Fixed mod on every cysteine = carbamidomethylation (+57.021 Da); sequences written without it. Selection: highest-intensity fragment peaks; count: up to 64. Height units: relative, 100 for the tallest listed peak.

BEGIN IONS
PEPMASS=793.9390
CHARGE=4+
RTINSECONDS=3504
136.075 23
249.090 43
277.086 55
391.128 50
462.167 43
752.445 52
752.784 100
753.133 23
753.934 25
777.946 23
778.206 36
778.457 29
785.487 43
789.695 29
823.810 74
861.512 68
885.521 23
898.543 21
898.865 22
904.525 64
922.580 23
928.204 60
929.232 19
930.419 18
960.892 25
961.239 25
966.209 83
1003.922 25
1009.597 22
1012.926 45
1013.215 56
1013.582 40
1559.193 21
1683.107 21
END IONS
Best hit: M[Oxidation]ENAELDVPIQSVFTRDLASIARLRIAK - 90%
PTMs: oxidation on M1; Elemental formula: C138H234N40O43S; Calculated monoisotopic mass: 3171.7074 Da; Mass error: +6.1 ppm; Bonds covered: 7 of 27; Species: Homo sapiens; Precursor neutral mass: 3171.727 Da; Residues the ladder does not order: M1-E2, P9-K28
Peaks accounted for: [(752.445, "y20 3+"), (785.487, "y21 3+"), (823.810, "y22 3+"), (861.512, "y23 3+"), (904.525, "y24 3+"), (928.204, "y25 3+"), (966.209, "y26 3+"), (277.086, "b2"), (391.128, "b3"), (462.167, "b4"), (249.090, "a2"), (752.784, "y20 3+ M+1")]

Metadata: This one is from Homo sapiens. Proteolysis: trypsin. Fragmentation mode: HCD.